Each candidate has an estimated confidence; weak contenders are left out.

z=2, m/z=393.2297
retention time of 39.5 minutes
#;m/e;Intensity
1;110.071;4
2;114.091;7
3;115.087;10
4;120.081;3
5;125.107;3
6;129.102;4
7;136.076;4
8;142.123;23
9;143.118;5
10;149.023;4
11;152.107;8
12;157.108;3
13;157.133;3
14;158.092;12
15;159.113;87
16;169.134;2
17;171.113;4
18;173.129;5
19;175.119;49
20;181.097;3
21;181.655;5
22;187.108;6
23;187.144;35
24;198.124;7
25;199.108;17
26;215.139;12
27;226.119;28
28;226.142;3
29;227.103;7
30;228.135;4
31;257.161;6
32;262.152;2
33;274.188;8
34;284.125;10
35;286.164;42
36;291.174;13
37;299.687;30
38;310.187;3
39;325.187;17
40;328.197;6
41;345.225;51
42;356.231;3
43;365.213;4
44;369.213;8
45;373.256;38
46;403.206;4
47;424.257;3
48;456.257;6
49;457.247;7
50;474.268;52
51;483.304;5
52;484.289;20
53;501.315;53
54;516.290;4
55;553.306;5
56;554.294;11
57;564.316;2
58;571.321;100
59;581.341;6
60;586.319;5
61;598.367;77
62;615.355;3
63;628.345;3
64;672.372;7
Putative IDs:
1. ITPEGIR	99%
Modifications: none | Calculated mass: 784.4443 Da | Precursor mass error: +0.7 ppm | Share of listed intensity explained: 45% | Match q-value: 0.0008 | Protein match: Conserved protein (Rv2327, P71885) | Protein positions: 105-111 | Species: Mycobacterium tuberculosis | Measured neutral mass: 784.445 Da | Stretches of unproven order: G5-I6
Fragment annotation: 571.321 is y_5+, 474.268 is y_4+, 345.225 is y_3+, 175.119 is y_1+, 286.164 is y_5++, 187.144 is a_2+, 199.108 is internal TP, 215.139 is b_2+, 158.092 is y_1-NH3+, 554.294 is y_5-NH3+, 284.125 is internal PEG, 672.372 is y_6+, 227.103 is internal PE, 328.197 is y_3-NH3+, 456.257 is y_4-H2O+, 143.118 is internal GI-CO, 553.306 is y_5-H2O+, 171.113 is internal GI, 157.108 is y_1-H2O+, 181.097 is internal TP-H2O

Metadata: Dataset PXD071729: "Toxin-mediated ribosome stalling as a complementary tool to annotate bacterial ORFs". Source species: Mycobacterium tuberculosis H37Rv. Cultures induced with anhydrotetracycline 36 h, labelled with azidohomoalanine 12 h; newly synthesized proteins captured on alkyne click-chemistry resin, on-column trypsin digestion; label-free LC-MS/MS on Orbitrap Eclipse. The digest was prepared with trypsin. Mass spectrometer used: Orbitrap Eclipse.